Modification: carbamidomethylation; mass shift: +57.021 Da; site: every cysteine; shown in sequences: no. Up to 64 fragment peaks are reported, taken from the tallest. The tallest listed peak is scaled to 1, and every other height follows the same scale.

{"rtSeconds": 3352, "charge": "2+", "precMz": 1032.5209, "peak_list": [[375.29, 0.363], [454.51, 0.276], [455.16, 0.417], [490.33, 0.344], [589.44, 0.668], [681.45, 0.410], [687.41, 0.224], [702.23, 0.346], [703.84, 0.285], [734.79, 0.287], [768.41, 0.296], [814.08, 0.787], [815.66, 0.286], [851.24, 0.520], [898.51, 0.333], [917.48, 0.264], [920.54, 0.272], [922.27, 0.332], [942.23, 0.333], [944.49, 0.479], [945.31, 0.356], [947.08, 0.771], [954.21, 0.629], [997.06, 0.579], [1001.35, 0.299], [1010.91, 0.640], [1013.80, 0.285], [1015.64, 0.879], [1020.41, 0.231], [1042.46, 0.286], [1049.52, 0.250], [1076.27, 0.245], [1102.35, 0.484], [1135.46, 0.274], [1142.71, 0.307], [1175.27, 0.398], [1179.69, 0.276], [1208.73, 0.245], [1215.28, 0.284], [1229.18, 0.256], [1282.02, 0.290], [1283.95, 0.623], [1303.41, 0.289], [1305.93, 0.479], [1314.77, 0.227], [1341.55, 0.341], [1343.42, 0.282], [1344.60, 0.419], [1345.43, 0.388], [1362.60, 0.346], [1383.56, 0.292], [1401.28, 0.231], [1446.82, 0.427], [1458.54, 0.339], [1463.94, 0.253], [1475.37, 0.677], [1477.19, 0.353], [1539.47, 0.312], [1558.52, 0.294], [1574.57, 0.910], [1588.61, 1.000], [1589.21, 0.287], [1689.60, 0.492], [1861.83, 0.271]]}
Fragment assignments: 375.29 (y3), 490.33 (y4), 589.44 (y5), 702.23 (y6), 815.66 (y7), 944.49 (y8), 1015.64 (y9), 1215.28 (y11), 1343.42 (y12), 1588.61 (y15), 1049.52 (b10), 1362.60 (b13), 1574.57 (b15), 1689.60 (b16), 1383.56 (y13-NH3), 1102.35 (b11-H2O), 1344.60 (b13-H2O), 1861.83 (a18), 945.31 (y8 iso1), 1345.43 (b13-H2O iso1)
Assignment: NLTFTSGQEAAELLVDEAR
ID confidence: 99%
Close rivals: none
Explained intensity: 36% | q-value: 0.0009 | Observed mass: 2063.027 Da

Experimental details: The study examines how salt (NaCl) concentration in the growth medium affects squalene metabolism in the thraustochytrid Thraustochytrium sp. ATCC 26185. Cells grown at 0 and 5 g/L NaCl were harvested at the point of highest specific squalene productivity and compared by fractionated proteomics. Sample details: organism: Thraustochytrium sp; strain: ATCC 26185; material: cells; treatment: NaCl 0 g/L. The peptides result from digestion with trypsin. Method used for fragmentation: CID. Fragment masses are of low resolution, good to about 0.5 m/z.